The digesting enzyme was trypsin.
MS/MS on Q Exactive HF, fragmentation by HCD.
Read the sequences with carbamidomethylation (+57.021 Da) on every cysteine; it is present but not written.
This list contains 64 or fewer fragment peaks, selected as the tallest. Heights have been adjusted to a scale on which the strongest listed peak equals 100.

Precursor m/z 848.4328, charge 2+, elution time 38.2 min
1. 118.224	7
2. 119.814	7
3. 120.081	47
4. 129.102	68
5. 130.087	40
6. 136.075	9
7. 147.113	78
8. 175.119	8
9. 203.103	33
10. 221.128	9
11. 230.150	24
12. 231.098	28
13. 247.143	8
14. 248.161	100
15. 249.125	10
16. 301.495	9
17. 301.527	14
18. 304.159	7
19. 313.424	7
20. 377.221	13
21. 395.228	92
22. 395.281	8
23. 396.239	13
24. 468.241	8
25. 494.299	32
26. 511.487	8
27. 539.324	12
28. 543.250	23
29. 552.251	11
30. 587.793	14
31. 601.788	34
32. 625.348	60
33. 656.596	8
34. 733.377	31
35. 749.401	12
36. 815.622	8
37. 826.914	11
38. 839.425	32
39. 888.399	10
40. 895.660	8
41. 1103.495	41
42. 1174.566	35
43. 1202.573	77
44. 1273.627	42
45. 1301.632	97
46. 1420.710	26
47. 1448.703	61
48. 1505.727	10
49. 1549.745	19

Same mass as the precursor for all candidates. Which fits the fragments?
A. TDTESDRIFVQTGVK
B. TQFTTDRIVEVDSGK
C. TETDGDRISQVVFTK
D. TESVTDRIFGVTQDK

Candidate C. Tally of matched b and y ions: 3 for A, 3 for B, 16 for C and 4 for D.

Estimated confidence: secure
Ions assigned: 147.113 [y1 +K]; 248.161 [y2 +T]; 395.228 [y3 +F]; 494.299 [y4 +V]; 539.324 [y9++]; 625.348 [y11++ +GD]; 733.377 [y13++ +TD]; 231.098 [b2 +TE]; 888.399 [b8]; 1103.495 [b10 +SQ]; 552.251 [b10++]; 1202.573 [b11 +V]; 601.788 [b11++]; 1301.632 [b12 +V]; 1448.703 [b13 +F]; 1549.745 [b14 +T]; 129.102 [y1-H2O]; 130.087 [y1-NH3]; 230.150 [y2-H2O]; 377.221 [y3-H2O]; 543.250 [b10-H2O++]; 203.103 [a2]; 1174.566 [a11]; 1420.710 [a13]; 839.425 [precursor-H2O++]; 221.128 [internal FT-CO]; 247.143 [internal VF]; 249.125 [internal FT]; 120.081 [imm F]